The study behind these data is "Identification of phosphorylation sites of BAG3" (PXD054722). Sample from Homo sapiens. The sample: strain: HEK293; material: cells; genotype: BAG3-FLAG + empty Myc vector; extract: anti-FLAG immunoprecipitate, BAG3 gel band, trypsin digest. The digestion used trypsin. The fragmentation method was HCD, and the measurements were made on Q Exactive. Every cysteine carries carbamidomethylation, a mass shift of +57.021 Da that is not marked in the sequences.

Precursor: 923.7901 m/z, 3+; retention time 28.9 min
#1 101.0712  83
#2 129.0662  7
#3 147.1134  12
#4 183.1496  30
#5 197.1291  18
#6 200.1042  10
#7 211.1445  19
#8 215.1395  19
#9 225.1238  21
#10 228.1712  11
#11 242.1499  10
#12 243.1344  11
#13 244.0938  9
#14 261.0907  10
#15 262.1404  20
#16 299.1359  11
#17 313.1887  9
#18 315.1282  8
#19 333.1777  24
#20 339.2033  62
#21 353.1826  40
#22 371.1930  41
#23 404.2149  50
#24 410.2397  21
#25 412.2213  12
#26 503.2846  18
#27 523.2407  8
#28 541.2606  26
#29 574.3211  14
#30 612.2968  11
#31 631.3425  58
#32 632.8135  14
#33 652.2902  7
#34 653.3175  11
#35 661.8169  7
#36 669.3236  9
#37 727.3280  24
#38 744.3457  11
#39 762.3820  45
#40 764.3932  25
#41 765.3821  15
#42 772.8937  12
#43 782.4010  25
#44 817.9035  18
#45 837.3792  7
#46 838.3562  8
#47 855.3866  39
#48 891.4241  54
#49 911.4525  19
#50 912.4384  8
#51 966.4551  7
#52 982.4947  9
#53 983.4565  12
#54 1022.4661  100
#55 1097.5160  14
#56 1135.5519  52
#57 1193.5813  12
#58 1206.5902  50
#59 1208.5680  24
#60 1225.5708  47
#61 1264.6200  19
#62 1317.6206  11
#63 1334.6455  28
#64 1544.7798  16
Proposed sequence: ELQPSNLEADQPLQAIMEMGAVAADK (prob. 99%)
Elemental formula: C117H193N31O42S2
Monoisotopic mass: 2768.3361 Da
Precursor error: +4.5 ppm
Explained intensity: 82%
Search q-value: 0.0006
Peptide ends: one end was not made by the enzyme
Residues whose order the peaks leave open: E1-L2, P4-N6, P12-L13
Identified fragments: Q immonium 101.0712, int GA 129.0662, y1 147.1134, int PL-CO 183.1496, int QA 200.1042, int PL 211.1445, a2 215.1395, b2-H2O 225.1238, int LQ 242.1499, b2 243.1344, int DQ 244.0938, int ME 261.0907, y2 262.1404, int PSN 299.1359, int LQA 313.1887, int ADQ 315.1282, y3 333.1777, int LQP 339.2033, b3-H2O 353.1826, b3 371.1930, y4 404.2149, int PLQA 410.2397, int PSNL 412.2213, y5 503.2846, int PSNLE 541.2606, y6 574.3211, int PSNLEA 612.2968, y7 631.3425, b6-NH3 652.2902, b6 669.3236, y8 762.3820, b7-H2O 764.3932, b7-NH3 765.3821, y15++ 772.8937, b7 782.4010, y9 891.4241, b8 911.4525, b9 982.4947, y10 1022.4661, b10 1097.5160, y11 1135.5519, y12 1206.5902, b11 1225.5708, y13-NH3 1317.6206, y13 1334.6455, y15 1544.7798